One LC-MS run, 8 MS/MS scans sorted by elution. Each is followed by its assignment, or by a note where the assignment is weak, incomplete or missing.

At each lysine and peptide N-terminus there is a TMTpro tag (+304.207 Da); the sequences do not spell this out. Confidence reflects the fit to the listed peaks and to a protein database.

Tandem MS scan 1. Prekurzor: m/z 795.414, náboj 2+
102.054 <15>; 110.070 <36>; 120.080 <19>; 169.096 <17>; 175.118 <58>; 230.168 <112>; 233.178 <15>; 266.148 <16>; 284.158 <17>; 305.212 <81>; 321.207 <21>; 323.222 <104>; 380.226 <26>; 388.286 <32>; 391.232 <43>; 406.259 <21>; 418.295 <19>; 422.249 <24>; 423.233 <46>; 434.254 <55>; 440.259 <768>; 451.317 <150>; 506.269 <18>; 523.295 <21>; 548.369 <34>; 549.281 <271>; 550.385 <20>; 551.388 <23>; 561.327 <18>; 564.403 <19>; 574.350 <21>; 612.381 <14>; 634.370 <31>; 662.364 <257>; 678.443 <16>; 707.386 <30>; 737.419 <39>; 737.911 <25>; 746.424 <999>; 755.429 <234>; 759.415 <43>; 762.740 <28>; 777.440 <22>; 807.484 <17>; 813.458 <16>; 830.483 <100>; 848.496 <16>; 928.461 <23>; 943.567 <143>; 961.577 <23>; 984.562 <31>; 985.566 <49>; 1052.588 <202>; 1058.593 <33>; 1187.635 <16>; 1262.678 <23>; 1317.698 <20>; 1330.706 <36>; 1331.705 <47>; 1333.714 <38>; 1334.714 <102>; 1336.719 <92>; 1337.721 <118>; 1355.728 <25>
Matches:
* EDLPPLT(+79.97)PPAR, probability 0.99
Calculated mass: 1588.8187 Da | Bond coverage: 6 of 10 | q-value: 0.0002
Ion assignments: imm E at 102.054, internal-PA at 169.096, y1 at 175.118, internal-PPA at 266.148, cleaved tag at 305.212, a1 at 406.259, y4-H2O at 422.249, y4-NH3 at 423.233, b1 at 434.254, y4 at 440.259, y5-H3PO4 at 523.295, b2 at 549.281, a3 at 634.370, b3 at 662.364, prec-H3PO4^2 at 746.424, b4 at 759.415, y8-H3PO4 at 830.483, y8 at 928.461, y9-H3PO4 at 943.567, b7-H3PO4 at 1052.588, y10-H3PO4 at 1058.593

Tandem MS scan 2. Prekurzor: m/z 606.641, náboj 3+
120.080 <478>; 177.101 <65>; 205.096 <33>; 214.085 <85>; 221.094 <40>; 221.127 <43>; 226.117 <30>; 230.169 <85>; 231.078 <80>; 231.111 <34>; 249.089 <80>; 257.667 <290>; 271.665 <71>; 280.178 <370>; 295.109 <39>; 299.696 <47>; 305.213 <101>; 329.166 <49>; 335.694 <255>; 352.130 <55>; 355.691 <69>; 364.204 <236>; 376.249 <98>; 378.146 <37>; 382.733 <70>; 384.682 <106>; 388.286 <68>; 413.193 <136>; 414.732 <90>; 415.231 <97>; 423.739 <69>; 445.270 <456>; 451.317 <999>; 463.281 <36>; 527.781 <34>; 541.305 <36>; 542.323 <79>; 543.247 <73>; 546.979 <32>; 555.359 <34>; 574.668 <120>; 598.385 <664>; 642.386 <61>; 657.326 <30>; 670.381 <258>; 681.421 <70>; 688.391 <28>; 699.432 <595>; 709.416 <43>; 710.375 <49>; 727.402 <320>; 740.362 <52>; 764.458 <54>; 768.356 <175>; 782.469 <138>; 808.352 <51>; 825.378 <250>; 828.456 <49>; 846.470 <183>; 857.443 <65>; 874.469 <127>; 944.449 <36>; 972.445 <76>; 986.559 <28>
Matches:
* AS(+79.97)PQGFM(+15.99)TFK, probability 0.99
Calculated mass: 1816.9080 Da | Bond coverage: 8 of 9 | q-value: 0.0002
Ion assignments: imm F at 120.080, internal-GF-CO at 177.101, internal-GF at 205.096, internal-M(+15.99)T-CO at 221.094, internal-PQ at 226.117, internal-M(+15.99)T-H2O at 231.078, internal-M(+15.99)T at 249.089, internal-FM(+15.99) at 295.109, y2^2 at 299.696, cleaved tag at 305.213, internal-GFM(+15.99) at 352.130, b1 at 376.249, y4-H2O^2 at 414.732, y4^2 at 423.739, b2-H3PO4 at 445.270, y1 at 451.317, b3-H3PO4 at 542.323, b2 at 543.247, y2 at 598.385, b4-H3PO4 at 670.381, y3-H2O at 681.421, y3 at 699.432, b5-H3PO4 at 727.402, a4 at 740.362, b4 at 768.356, y4-CH4SO at 782.469, b5-NH3 at 808.352, b5 at 825.378, y4-H2O at 828.456, y4 at 846.470, b6-H3PO4 at 874.469, a6 at 944.449, b6 at 972.445, y6-CH4SO at 986.559

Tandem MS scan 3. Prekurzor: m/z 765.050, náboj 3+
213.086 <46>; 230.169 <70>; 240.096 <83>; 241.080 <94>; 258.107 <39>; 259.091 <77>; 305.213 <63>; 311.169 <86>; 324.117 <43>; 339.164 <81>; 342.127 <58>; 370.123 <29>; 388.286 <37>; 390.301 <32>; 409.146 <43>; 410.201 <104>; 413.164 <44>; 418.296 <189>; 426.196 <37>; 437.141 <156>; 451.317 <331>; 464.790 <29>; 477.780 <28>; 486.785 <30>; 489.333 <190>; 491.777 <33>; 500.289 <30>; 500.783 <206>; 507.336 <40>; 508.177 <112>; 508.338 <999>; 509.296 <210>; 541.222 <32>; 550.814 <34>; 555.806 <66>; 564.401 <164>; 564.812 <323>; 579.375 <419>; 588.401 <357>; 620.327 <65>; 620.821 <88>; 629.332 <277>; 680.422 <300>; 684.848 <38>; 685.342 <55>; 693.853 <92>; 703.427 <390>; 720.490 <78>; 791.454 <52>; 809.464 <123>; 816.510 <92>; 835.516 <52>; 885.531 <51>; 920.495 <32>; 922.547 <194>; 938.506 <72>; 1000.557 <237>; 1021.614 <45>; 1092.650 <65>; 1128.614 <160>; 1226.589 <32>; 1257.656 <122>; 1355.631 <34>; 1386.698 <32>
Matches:
* IAVDLS(+79.97)DQEEETAGK, probability 0.99
Calculated mass: 2292.1383 Da | Bond coverage: 12 of 14 | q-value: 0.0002
Ion assignments: internal-QE-H2O at 240.096, internal-EE-H2O at 241.080, internal-QE at 258.107, internal-EE at 259.091, cleaved tag at 305.213, a1 at 390.301, b1 at 418.296, y1 at 451.317, b2 at 489.333, y2 at 508.338, y3 at 579.375, b3 at 588.401, y4 at 680.422, b4 at 703.427, y5-H2O at 791.454, y5 at 809.464, b5 at 816.510, b6-H3PO4 at 885.531, y6-H2O at 920.495, y6 at 938.506, b7-H3PO4 at 1000.557, b8-H3PO4 at 1128.614, b8 at 1226.589, b9-H3PO4 at 1257.656, b9 at 1355.631, b10-H3PO4 at 1386.698

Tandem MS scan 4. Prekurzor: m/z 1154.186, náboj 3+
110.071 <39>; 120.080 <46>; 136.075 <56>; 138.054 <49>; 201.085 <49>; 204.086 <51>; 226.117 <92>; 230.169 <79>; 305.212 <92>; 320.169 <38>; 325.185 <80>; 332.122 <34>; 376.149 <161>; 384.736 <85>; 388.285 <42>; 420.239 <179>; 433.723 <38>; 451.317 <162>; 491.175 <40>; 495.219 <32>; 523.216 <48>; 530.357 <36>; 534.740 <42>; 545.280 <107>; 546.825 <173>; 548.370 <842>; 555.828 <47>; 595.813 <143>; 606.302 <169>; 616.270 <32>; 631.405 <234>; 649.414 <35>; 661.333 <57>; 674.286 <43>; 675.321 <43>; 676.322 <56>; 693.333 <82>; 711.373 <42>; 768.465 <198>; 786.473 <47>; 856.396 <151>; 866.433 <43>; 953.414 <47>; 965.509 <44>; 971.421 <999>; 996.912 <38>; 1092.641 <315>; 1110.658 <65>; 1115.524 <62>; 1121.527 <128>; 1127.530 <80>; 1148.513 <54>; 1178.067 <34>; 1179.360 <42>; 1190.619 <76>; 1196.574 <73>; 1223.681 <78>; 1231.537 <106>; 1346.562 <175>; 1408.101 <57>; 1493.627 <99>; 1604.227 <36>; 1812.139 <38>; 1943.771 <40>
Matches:
* DGESYDPYDFSEAETQMPQVHT(+79.97)PK at M+1, probability 0.85
* DGESYDPYDFSEAETQ(+0.98)MPQVHT(+79.97)PK, probability 0.15
The 1 Da shift has two readings: isotope or deamidation.
Calculated mass: 3458.5511 Da | Bond coverage: 14 of 23 | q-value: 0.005
Ion assignments, taking the likeliest candidate: imm H at 110.071, imm F at 120.080, imm Y at 136.075, internal-EA at 201.085, internal-PQ at 226.117, cleaved tag at 305.212, internal-PQV at 325.185, internal-YDP at 376.149, y4-H3PO4^2 at 384.736, b1 at 420.239, y4^2 at 433.723, y1 at 451.317, internal-DPYD at 491.175, internal-PYDF at 523.216, y2-H2O at 530.357, y7-H3PO4^2 at 546.825, y2 at 548.370, y7^2 at 595.813, b3 at 606.302, y3-H3PO4 at 631.405, y8^2 at 661.333, b4-H2O at 675.321, b4-H2O isotope at 676.322, b4 at 693.333, y3-H2O at 711.373, y4-H3PO4 at 768.465, b5 at 856.396, y4 at 866.433, b6-H2O at 953.414, y5 at 965.509, b6 at 971.421, y7-H3PO4 at 1092.641, y7 at 1190.619, y8-H3PO4 at 1223.681, b8 at 1231.537, b9 at 1346.562, b10 at 1493.627

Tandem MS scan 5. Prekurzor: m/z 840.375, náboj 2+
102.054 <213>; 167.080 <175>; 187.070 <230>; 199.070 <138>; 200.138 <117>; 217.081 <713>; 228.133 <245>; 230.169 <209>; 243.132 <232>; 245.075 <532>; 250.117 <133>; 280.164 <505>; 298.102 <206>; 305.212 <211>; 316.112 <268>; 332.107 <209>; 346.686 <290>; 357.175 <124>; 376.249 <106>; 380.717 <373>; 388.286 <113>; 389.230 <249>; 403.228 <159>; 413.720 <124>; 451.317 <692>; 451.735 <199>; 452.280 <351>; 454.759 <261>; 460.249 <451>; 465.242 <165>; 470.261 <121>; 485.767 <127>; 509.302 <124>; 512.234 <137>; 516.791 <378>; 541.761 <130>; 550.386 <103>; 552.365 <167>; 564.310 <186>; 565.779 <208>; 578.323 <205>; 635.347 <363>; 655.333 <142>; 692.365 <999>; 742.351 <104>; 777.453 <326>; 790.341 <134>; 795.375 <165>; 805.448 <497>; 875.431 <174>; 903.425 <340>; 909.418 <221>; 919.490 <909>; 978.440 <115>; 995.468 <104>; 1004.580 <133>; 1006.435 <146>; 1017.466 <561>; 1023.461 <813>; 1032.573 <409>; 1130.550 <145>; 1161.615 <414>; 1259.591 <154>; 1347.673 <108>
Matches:
* FGS(+79.97)NINLEADES, probability 0.99
Calculated mass: 1678.7412 Da | Bond coverage: 7 of 11 | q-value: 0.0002
Ion assignments: imm E at 102.054, y2-H2O at 217.081, internal-EAD-H2O at 298.102, cleaved tag at 305.212, internal-EAD at 316.112, y3-H2O at 332.107, internal-NLE at 357.175, b1 at 452.280, internal-INLE at 470.261, b2 at 509.302, b3-H3PO4 at 578.323, b4-H3PO4 at 692.365, b4 at 790.341, b5-H3PO4 at 805.448, a5 at 875.431, b5 at 903.425, b6-H3PO4 at 919.490, b6 at 1017.466, b7-H3PO4 at 1032.573, b7 at 1130.550, b8-H3PO4 at 1161.615, b8 at 1259.591, b10-H3PO4 at 1347.673

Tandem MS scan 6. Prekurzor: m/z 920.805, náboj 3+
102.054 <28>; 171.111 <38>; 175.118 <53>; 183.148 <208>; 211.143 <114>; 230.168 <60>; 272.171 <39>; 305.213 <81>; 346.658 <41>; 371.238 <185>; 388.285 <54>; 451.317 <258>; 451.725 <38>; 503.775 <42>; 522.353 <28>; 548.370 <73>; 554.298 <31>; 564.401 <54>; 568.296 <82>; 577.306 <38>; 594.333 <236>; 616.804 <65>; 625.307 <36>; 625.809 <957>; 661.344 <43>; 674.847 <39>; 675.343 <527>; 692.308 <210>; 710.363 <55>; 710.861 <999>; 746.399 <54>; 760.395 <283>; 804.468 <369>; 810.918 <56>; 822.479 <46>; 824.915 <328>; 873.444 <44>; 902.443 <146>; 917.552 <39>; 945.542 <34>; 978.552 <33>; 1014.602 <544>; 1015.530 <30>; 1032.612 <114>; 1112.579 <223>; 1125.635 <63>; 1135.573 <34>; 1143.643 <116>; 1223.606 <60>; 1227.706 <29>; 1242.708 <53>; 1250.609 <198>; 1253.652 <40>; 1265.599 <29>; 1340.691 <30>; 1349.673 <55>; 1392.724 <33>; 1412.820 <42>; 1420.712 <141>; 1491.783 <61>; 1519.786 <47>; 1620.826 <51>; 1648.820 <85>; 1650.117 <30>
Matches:
* RDSETIEDVAVEPLPLPGS(+79.97)PVR, probability 0.98
Calculated mass: 2759.4067 Da | Bond coverage: 12 of 21 | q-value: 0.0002
Ion assignments: imm E at 102.054, internal-VA at 171.111, y1 at 175.118, internal-PL-CO at 183.148, internal-PL at 211.143, cleaved tag at 305.213, y6^2 at 346.658, y3 at 371.238, y8^2 at 451.725, b6^2 at 503.775, b7^2 at 568.296, y6-H3PO4 at 594.333, b8-H2O^2 at 616.804, b8^2 at 625.809, b9^2 at 675.343, y6 at 692.308, b10^2 at 710.861, b11^2 at 760.395, y8-H3PO4 at 804.468, b12^2 at 824.915, b13^2 at 873.444, y8 at 902.443, y9-H3PO4 at 917.552, y10-H3PO4 at 1014.602, y9 at 1015.530, y10 at 1112.579, y11-H3PO4 at 1143.643, y11-H2O at 1223.606, y12-H3PO4 at 1242.708, b8 at 1250.609, y12 at 1340.691, b9 at 1349.673, a10 at 1392.724, y14-H3PO4 at 1412.820, b10 at 1420.712, a11 at 1491.783, b11 at 1519.786, a12 at 1620.826, b12 at 1648.820

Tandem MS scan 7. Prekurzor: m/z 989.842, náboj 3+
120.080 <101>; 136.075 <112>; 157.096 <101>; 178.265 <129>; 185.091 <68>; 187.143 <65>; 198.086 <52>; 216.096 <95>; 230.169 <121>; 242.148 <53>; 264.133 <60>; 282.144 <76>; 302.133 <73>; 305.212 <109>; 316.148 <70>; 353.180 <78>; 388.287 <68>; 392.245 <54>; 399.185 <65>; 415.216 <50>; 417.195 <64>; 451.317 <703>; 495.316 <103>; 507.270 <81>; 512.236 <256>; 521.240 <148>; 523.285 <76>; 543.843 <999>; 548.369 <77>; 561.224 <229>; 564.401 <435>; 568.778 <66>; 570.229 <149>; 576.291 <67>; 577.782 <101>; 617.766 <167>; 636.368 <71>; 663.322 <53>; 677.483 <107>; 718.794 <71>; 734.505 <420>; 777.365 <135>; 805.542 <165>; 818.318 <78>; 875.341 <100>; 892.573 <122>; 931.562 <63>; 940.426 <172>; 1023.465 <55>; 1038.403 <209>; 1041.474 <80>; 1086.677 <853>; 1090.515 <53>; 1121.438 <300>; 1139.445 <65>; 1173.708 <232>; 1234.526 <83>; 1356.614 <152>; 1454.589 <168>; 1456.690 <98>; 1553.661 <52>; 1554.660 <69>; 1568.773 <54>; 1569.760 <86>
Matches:
* SDS(+79.97)SGGYTLSDVIQSPPSAGLLK, probability 0.80
* SDSS(+79.97)GGYTLSDVIQSPPSAGLLK, probability 0.20
The doubt is over which residue is modified.
Ion assignments, taking the likeliest candidate: imm Y at 136.075, internal-SP-CO at 157.096, internal-SP at 185.091, internal-QS-H2O at 198.086, internal-QS at 216.096, internal-IQ at 242.148, internal-SPP-H2O at 264.133, internal-SPP at 282.144, internal-SDV at 302.133, cleaved tag at 305.212, internal-LSD at 316.148, internal-PPSA at 353.180, b1 at 392.245, internal-LSDV at 415.216, internal-TLSD at 417.195, y1 at 451.317, y7^2 at 495.316, b2 at 507.270, internal-PPSAGL at 523.285, y8^2 at 543.843, y2 at 564.401, b3-H3PO4 at 576.291, b4-H3PO4 at 663.322, y3 at 677.483, y4 at 734.505, b6-H3PO4 at 777.365, y5 at 805.542, b5 at 818.318, b6 at 875.341, y6 at 892.573, b7-H3PO4 at 940.426, b7 at 1038.403, b8-H3PO4 at 1041.474, y8 at 1086.677, b8-H2O at 1121.438, b8 at 1139.445, y9 at 1173.708, b9-H2O at 1234.526, b11-H3PO4 at 1356.614, b11 at 1454.589, b12 at 1553.661, b12 isotope at 1554.660, b13-H3PO4 at 1568.773

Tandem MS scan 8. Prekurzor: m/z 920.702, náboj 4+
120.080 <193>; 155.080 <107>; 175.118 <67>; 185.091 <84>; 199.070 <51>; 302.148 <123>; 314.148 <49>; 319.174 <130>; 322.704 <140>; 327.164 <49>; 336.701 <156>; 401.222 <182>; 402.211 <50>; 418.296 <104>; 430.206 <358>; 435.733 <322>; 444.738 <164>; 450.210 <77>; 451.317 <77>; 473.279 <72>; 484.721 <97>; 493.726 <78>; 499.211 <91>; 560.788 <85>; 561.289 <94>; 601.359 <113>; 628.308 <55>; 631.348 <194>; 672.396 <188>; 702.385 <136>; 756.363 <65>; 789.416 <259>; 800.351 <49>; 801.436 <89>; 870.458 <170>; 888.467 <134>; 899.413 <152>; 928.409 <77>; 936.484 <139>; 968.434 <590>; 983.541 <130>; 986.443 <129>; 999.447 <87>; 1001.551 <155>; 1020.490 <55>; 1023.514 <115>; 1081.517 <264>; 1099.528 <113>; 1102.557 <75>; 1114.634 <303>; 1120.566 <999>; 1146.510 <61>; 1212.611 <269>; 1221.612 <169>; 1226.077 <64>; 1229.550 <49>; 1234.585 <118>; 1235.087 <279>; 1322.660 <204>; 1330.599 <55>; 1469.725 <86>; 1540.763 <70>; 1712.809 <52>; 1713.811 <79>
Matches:
* LGGS(+79.97)AESLIPGFQPTQGDAFTTPSFSAGTGLQR, probability 0.95
Calculated mass: 3678.7892 Da | Bond coverage: 18 of 32 | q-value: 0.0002
Ion assignments: imm F at 120.080, internal-PG at 155.080, y1 at 175.118, internal-PS at 185.091, internal-PGF at 302.148, internal-QPT at 327.164, b1 at 418.296, internal-PGFQ at 430.206, y4 at 473.279, internal-PTQGD at 499.211, y11^2 at 560.788, y11^2 isotope at 561.289, b4-H3PO4 at 601.359, internal-PGFQPT at 628.308, y6 at 631.348, b5-H3PO4 at 672.396, y7 at 702.385, y8 at 789.416, b6-H3PO4 at 801.436, b7-H3PO4 at 888.467, b6 at 899.413, y9 at 936.484, b7-H2O at 968.434, b7 at 986.443, b8-H3PO4 at 1001.551, y10 at 1023.514, b8-H2O at 1081.517, b8 at 1099.528, y11-H2O at 1102.557, b9-H3PO4 at 1114.634, y11 at 1120.566, b9 at 1212.611, y12 at 1221.612, y24-NH3^2 at 1226.077, y24^2 at 1234.585, y24^2 isotope at 1235.087, y13 at 1322.660, y14 at 1469.725, y15 at 1540.763, y17 at 1712.809, y17 isotope at 1713.811

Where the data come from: TMT-labelled peptides enriched for phosphopeptides (pS/pT/pY), fractionated, analysed by LC-MS with a 180 min gradient. Sample conditions: fraction: 5. Peptides were produced with trypsin as the protease. Acquired with HCD fragmentation.